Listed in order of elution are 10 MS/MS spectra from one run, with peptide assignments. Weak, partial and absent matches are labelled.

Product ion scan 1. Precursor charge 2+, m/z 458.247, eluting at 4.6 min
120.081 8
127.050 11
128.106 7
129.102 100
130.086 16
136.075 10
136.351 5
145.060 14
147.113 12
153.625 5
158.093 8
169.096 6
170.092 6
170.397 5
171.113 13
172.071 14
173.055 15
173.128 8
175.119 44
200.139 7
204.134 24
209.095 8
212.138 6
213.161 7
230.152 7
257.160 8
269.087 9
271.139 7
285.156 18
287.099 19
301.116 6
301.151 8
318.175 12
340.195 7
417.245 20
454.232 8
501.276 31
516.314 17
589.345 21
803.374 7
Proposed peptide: DGNLVVNGK, very high
Formula: C38H66N12O14 | Calculated mass: 914.4821 Da | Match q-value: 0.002 | Measured neutral mass: 914.479 Da | Order not shown by the fragments: D1-G2
Peak labels:
  129.102 y1-H2O+
  130.086 y1-NH3+
  145.060 a2+
  147.113 y1+
  173.055 b2+
  204.134 y2+
  269.087 b3-H2O+
  271.139 int. VNG
  285.156 int. GNL
  287.099 b3+
  301.151 y3-NH3+
  318.175 y3+
  417.245 y4+
  516.314 y5+

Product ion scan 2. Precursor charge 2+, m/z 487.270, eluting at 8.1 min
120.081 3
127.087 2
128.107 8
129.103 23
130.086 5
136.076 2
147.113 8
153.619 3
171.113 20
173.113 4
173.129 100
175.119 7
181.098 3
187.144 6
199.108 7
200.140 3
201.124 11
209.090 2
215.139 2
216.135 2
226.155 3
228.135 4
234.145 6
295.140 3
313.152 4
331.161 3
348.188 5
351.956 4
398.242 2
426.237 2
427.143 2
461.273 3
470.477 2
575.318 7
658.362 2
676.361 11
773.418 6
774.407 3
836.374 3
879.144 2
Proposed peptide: SLPTNLNSK, very high
Formula: C41H72N12O15 | Calculated mass: 972.5240 Da | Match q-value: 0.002 | Measured neutral mass: 972.525 Da | Order not shown by the fragments: S1-L2
Peak labels:
  129.103 y1-H2O+
  130.086 y1-NH3+
  147.113 y1+
  171.113 int. PT-CO
  173.129 a2+
  181.098 int. PT-H2O
  199.108 int. PT
  200.140 int. NL-CO
  201.124 b2+
  216.135 y2-H2O+
  228.135 int. NL
  234.145 y2+
  295.140 int. PTN-H2O
  313.152 int. PTN
  331.161 y3-NH3+
  348.188 y3+
  426.237 int. LPTN
  461.273 y4+
  575.318 y5+
  658.362 y6-H2O+
  676.361 y6+
  773.418 y7+

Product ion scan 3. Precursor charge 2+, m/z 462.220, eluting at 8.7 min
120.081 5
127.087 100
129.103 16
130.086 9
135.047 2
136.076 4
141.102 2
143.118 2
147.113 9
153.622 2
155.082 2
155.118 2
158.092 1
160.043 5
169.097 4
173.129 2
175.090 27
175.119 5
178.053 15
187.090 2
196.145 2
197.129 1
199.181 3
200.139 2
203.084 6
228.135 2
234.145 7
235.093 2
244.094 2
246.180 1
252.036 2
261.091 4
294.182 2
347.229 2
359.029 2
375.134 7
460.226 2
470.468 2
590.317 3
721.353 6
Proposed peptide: AMMENLSK, high
Formula: C37H66N10O13S2 | Calculated mass: 922.4252 Da | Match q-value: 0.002 | Measured neutral mass: 922.425 Da | Order not shown by the fragments: A1-M2, E4-N5
Peak labels:
  129.103 y1-H2O+
  130.086 y1-NH3+
  147.113 y1+
  175.090 a2+
  203.084 b2+
  234.145 y2+
  347.229 y3+
  375.134 int. MEN
  590.317 y5+
  721.353 y6+

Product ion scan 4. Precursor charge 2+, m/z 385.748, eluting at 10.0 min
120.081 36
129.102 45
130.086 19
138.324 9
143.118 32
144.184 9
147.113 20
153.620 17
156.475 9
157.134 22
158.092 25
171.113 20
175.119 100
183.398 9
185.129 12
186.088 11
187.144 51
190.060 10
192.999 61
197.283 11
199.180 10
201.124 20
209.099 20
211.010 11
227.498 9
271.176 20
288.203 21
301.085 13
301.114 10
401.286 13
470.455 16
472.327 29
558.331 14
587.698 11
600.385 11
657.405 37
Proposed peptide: LGQALIR, high
Formula: C34H63N11O9 | Calculated mass: 769.4810 Da | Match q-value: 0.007 | Measured neutral mass: 769.481 Da | Order not shown by the fragments: none
Peak labels:
  143.118 a2+
  158.092 y1-NH3+
  171.113 b2+
  175.119 y1+
  271.176 a3+
  288.203 y2+
  401.286 y3+
  472.327 y4+
  600.385 y5+
  657.405 y6+

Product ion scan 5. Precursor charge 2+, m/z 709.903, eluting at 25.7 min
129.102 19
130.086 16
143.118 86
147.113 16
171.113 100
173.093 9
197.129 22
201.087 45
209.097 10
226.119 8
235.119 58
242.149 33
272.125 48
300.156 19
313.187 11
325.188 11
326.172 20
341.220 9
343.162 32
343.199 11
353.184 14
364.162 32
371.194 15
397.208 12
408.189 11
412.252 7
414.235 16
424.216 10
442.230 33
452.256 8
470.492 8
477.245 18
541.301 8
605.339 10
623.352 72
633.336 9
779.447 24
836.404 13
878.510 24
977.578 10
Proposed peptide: VAEAAVVGVPHEIK, very high
Formula: C64H107N17O19 | Calculated mass: 1417.7929 Da | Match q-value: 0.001 | Measured neutral mass: 1417.791 Da | Order not shown by the fragments: V1-A2, G8-V9, P10-I13
Peak labels:
  129.102 y1-H2O+
  130.086 y1-NH3+
  143.118 a2+
  147.113 y1+
  171.113 b2+
  173.093 int. AE-CO
  197.129 int. VP
  201.087 int. AE
  235.119 int. PH
  242.149 int. AAV
  272.125 int. AEA
  300.156 b3+
  341.220 int. AAVV
  343.162 int. AEAA
  343.199 a4+
  353.184 b4-H2O+
  364.162 int. PHE
  371.194 b4+
  414.235 a5+
  424.216 b5-H2O+
  442.230 b5+
  477.245 int. PHEI
  541.301 b6+
  605.339 y5-H2O+
  623.352 y5+
  779.447 y7+
  878.510 y8+
  977.578 y9+

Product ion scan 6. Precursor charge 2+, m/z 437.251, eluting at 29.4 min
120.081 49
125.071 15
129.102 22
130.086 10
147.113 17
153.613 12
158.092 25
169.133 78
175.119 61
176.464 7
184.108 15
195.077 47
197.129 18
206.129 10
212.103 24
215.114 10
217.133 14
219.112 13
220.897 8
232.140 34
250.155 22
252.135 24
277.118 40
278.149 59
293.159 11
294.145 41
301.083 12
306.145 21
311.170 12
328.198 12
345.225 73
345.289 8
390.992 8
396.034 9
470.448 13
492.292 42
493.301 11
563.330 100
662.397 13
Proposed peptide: NPVAFLGR, very high
Formula: C40H64N12O10 | Calculated mass: 872.4868 Da | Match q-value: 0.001 | Measured neutral mass: 872.487 Da | Order not shown by the fragments: N1-P2
Peak labels:
  120.081 F immonium
  158.092 y1-NH3+
  169.133 int. PV-CO
  175.119 y1+
  184.108 a2+
  195.077 b2-NH3+
  197.129 int. PV
  212.103 b2+
  215.114 y2-NH3+
  219.112 int. AF
  232.140 y2+
  293.159 b3-H2O+
  294.145 b3-NH3+
  311.170 b3+
  328.198 y3-NH3+
  345.225 y3+
  492.292 y4+
  563.330 y5+
  662.397 y6+

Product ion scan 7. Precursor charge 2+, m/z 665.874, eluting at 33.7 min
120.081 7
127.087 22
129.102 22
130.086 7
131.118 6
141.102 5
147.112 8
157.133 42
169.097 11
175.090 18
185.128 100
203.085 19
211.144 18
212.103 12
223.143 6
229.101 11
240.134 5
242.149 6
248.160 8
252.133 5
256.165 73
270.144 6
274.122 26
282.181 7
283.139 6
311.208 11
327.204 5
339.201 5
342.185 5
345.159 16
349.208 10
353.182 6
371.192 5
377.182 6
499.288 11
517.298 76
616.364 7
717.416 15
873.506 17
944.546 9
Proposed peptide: IAAMAGVTVPATTK, very high
Formula: C58H103N15O18S | Calculated mass: 1329.7326 Da | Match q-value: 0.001 | Measured neutral mass: 1329.733 Da | Order not shown by the fragments: I1-A2, G6-V7, P10-A11
Peak labels:
  129.102 y1-H2O+
  130.086 y1-NH3+
  141.102 int. PA-CO
  147.112 y1+
  157.133 a2+
  169.097 int. PA
  175.090 int. AM-CO
  185.128 b2+
  203.085 int. AM
  248.160 y2+
  252.133 int. PAT-H2O
  256.165 b3+
  270.144 int. PAT
  274.122 int. AAM
  345.159 int. AAMA
  349.208 y3+
  371.192 int. PATT
  499.288 y5-H2O+
  517.298 y5+
  616.364 y6+
  717.416 y7+
  873.506 y9+
  944.546 y10+

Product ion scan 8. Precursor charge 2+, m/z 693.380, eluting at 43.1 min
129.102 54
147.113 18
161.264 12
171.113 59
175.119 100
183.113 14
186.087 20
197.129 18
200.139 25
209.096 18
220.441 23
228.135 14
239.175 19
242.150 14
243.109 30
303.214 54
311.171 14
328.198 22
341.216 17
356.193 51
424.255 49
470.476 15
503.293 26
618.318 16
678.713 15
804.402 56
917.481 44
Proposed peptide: IGANLIWDAEKR, very high
Formula: C62H100N18O18 | Calculated mass: 1384.7463 Da | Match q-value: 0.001 | Measured neutral mass: 1384.745 Da | Order not shown by the fragments: I1-G2, A9-E10
Peak labels:
  171.113 b2+
  175.119 y1+
  186.087 int. AN
  200.139 int. NL-CO
  228.135 int. NL
  242.150 b3+
  243.109 int. GAN
  303.214 y2+
  328.198 a4+
  341.216 int. NLI
  356.193 b4+
  503.293 y4+
  618.318 y5+
  804.402 y6+
  917.481 y7+

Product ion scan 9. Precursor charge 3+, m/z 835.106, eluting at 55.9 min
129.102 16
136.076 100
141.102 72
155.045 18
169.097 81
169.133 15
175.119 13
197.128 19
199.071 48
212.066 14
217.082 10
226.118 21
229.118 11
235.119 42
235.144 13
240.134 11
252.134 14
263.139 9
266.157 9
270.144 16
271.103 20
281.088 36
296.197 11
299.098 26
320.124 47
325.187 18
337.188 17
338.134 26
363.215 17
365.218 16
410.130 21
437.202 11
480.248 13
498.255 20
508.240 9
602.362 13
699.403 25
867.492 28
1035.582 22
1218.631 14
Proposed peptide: SSYVAPAPAPVVEEAPAPAPQVVEK, high
Formula: C114H179N27O36 | Calculated mass: 2502.3006 Da | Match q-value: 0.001 | Measured neutral mass: 2502.296 Da | Order not shown by the fragments: S1-Y3, P6-A15, P16-A17, P18-A19, P20-K25
Peak labels:
  129.102 y1-H2O+
  136.076 Y immonium
  240.134 int. APA
  296.197 int. PVV
  320.124 b3-H2O+
  325.187 int. PQV
  337.188 int. APAP
  338.134 b3+
  365.218 int. PAPV
  437.202 b4+
  480.248 a5+
  508.240 b5+
  699.403 y6+
  867.492 y8+
  1035.582 y10+
  1218.631 y12-NH3+

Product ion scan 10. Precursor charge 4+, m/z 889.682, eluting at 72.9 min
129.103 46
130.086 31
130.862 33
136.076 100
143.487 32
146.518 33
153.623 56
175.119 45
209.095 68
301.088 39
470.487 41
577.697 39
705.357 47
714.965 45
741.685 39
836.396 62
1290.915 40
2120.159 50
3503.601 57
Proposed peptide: no confident match
Measured neutral mass: 3554.699 Da

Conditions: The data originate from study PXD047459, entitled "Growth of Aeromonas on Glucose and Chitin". The study's record names Aeromonas bestiarum and Aeromonas rivuli. The sample: strain: DSM 13956; material: culture supernatant (secretome); medium: M9 minimal medium with amorphous chitin 0.5 g/L. Digested with trypsin. The measurements used Q Exactive HF as the mass spectrometer and HCD for fragmentation.